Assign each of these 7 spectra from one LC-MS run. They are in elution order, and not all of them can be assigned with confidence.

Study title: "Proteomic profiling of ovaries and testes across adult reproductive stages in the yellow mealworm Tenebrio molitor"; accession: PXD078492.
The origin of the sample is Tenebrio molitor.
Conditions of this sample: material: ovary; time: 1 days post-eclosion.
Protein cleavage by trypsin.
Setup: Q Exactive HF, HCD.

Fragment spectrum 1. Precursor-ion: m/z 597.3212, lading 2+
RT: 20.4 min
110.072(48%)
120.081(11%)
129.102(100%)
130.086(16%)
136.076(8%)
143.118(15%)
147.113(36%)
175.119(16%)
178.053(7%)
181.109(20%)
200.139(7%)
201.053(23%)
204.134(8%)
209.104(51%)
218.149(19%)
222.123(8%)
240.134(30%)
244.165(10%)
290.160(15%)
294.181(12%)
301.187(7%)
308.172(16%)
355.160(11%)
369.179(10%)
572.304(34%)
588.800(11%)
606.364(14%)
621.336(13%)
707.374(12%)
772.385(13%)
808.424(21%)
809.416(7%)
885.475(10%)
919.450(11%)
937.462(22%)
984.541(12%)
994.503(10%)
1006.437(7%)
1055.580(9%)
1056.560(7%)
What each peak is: 147.113 y1 | 218.149 y2 | 572.304 y6 | 772.385 y8 | 885.475 y9 | 984.541 y10 | 1055.580 y11 | 209.104 b2 | 308.172 b3 | 621.336 b6 | 129.102 y1-H2O | 130.086 y1-NH3 | 200.139 y2-H2O | 290.160 b3-H2O | 181.109 a2 | 240.134 internal-PAA | 355.160 internal-PAAD | 369.179 internal-AEPA | 110.072 imm H
Assignment: HAVLAEPAADAK with an M+1 precursor
Chance of being right: 99%
Chemical formula: C52H85N15O17; Bond coverage: 7 of 11

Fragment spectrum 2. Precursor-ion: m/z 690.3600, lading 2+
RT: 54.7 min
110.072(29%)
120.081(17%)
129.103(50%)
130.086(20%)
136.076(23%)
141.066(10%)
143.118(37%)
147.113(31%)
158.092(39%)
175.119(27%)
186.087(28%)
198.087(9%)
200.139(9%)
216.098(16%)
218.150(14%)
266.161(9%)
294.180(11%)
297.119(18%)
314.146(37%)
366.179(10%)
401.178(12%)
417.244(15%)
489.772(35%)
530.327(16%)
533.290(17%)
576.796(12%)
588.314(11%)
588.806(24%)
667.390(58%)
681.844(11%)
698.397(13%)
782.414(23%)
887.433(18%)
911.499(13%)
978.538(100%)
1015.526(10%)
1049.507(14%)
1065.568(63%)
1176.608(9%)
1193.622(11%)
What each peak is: 175.119 y1 | 417.244 y3 | 530.327 y4 | 667.390 y5 | 782.414 y6 | 978.538 y8 | 489.772 y8++ | 1065.568 y9 | 533.290 y9++ | 1193.622 y10 | 186.087 b2 | 314.146 b3 | 401.178 b4 | 1176.608 y10-NH3 | 588.314 y10-H2O++ | 588.806 y10-NH3++ | 297.119 b3-NH3 | 158.092 a2 | 198.087 internal-QS-H2O | 216.098 internal-QS | 366.179 internal-DHL | 110.072 imm H
Assignment: NAQSPVDHLLER with an M+1 precursor
Chance of being right: 99%
Chemical formula: C58H95N19O20; Bond coverage: 8 of 11

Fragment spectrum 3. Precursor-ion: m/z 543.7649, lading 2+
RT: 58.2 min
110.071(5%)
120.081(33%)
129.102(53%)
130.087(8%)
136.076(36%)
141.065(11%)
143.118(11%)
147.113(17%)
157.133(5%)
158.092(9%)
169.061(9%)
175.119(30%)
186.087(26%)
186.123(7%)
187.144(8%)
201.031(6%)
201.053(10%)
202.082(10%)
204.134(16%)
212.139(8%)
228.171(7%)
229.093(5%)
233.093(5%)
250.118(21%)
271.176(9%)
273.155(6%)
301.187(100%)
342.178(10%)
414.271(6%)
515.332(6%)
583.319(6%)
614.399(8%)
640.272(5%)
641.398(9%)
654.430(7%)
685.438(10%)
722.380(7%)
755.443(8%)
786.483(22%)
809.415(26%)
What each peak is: 175.119 y1 | 722.380 y5 | 809.415 y6 | 158.092 y1-NH3 | 250.118 a2 | 120.081 imm F | 136.076 imm Y
Assignment: NYSTE(cam)LFR
Chance of being right: 35%

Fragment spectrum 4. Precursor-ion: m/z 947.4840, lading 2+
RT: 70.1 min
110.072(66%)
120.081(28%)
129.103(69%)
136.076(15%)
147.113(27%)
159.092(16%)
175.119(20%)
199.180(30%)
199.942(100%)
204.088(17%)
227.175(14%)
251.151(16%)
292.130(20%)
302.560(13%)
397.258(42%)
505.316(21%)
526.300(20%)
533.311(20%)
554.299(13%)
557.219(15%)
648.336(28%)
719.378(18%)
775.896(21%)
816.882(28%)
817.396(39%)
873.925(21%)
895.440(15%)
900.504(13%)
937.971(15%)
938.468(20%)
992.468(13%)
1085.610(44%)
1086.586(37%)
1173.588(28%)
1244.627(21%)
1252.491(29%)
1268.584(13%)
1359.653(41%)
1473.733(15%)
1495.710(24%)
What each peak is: 147.113 y1 | 397.258 y3 | 526.300 y4 | 900.504 y7 | 1173.588 y10 | 1244.627 y11 | 1359.653 y12 | 533.311 b5 | 648.336 b6 | 719.378 b7 | 992.468 b10 | 1495.710 b14 | 816.882 b15++ | 129.103 y1-H2O | 873.925 y16-NH3++ | 505.316 a5 | 937.971 p-NH3++ | 251.151 internal-HI | 292.130 internal-SGF | 110.072 imm H | 120.081 imm F | 938.468 p-NH3++ isotope
Assignment: KSGFIDASGEFQVEHIK with an M+2 precursor
Chance of being right: 99%
Chemical formula: C85H130N22O27; Bond coverage: 8 of 16

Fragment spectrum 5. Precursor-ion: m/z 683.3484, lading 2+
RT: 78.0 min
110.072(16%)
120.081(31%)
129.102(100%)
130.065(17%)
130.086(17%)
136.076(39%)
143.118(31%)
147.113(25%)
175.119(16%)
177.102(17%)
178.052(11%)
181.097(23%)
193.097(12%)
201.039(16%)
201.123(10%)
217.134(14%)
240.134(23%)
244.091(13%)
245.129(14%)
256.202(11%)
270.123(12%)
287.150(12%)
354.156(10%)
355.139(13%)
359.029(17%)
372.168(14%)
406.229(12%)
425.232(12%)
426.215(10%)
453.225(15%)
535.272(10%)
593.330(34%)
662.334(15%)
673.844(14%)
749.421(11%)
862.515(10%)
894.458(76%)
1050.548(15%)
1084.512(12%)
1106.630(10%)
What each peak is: 147.113 y1 | 406.229 y4 | 535.272 y5 | 894.458 y8 | 1050.548 y10 | 372.168 b3 | 129.102 y1-H2O | 130.086 y1-NH3 | 201.123 y2-NH3 | 354.156 b3-H2O | 355.139 b3-NH3 | 453.225 b4-H2O | 287.150 a2 | 673.844 p-H2O++ | 136.076 imm Y
Assignment: QWGVPYVETSAK with an M+1 precursor
Chance of being right: 99%
Chemical formula: C63H93N15O19; Bond coverage: 6 of 11

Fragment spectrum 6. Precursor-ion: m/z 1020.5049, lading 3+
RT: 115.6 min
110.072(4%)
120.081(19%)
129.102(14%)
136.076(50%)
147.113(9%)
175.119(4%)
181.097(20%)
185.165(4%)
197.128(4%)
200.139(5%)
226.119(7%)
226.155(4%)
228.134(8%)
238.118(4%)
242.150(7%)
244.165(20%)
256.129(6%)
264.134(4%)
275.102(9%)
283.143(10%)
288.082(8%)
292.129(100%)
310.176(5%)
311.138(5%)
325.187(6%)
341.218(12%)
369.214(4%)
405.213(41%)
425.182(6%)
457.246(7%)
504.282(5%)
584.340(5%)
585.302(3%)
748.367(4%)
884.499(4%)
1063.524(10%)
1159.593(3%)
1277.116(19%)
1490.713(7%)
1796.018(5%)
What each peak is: 147.113 y1 | 310.176 y2 | 457.246 y3 | 585.302 y4 | 748.367 y5 | 1063.524 y8 | 1277.116 y21++ | 292.129 b2 | 405.213 b3 | 504.282 b4 | 129.102 y1-H2O | 275.102 b2-NH3 | 264.134 a2 | 197.128 internal-VP | 238.118 internal-PSA-H2O | 242.150 internal-QI | 256.129 internal-PSA | 283.143 internal-FY-CO | 311.138 internal-FY | 341.218 internal-QIV | 369.214 internal-PSAL | 120.081 imm F | 136.076 imm Y
Assignment: YQIVPSALEQYETSLRDPAFYQFYK with an M+3 precursor
Chance of being right: 90%
Chemical formula: C144H206N32O42; Bond coverage: 9 of 24

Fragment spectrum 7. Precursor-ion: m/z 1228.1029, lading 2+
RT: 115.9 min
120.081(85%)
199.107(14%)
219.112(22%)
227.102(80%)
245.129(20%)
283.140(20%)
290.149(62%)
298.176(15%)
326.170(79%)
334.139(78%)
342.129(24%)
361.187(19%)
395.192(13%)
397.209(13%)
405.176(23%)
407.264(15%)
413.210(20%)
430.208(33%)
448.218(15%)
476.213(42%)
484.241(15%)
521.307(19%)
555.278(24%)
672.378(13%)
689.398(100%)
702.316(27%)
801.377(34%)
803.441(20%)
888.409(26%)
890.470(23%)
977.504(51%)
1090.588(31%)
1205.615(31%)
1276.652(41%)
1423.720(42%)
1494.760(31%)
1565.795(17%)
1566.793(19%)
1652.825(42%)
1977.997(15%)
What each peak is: 407.264 y3 | 521.307 y4 | 689.398 y6 | 803.441 y7 | 890.470 y8 | 977.504 y9 | 1090.588 y10 | 1205.615 y11 | 1276.652 y12 | 1423.720 y13 | 1494.760 y14 | 1565.795 y15 | 1652.825 y16 | 1977.997 y19 | 290.149 b3 | 361.187 b4 | 476.213 b5 | 801.377 b8 | 888.409 b9 | 672.378 y6-NH3 | 448.218 a5 | 199.107 internal-PE-CO | 219.112 internal-AF | 227.102 internal-PE | 283.140 internal-NPA | 326.170 internal-PEV | 334.139 internal-FAD | 342.129 internal-DPE | 405.176 internal-AFAD | 430.208 internal-PANF | 484.241 internal-PEVSA | 555.278 internal-PEVSAA | 120.081 imm F | 1566.793 y15 isotope
Assignment: AAFADPEVSAAFADISSNPANFIK with an M+2 precursor
Chance of being right: 99%
Chemical formula: C111H165N27O36; Bond coverage: 16 of 23